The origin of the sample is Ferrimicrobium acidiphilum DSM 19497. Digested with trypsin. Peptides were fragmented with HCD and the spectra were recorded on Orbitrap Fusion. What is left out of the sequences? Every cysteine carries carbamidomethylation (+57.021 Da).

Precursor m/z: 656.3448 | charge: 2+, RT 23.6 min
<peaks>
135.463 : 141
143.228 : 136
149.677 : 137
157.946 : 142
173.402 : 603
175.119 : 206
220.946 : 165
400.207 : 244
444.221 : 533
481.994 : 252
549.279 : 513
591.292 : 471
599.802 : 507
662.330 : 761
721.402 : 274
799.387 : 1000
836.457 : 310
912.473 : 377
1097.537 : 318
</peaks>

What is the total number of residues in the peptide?
Length: 12 residues.

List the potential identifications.
LTGQLHAFPGDR - 0.99

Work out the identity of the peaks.
y1: 175.12
y4: 444.22
y5: 591.29
y6: 662.33
y7: 799.39
y8: 912.47
y10: 1097.54
y10(2+): 549.28
y11(2+): 599.80
b7: 721.40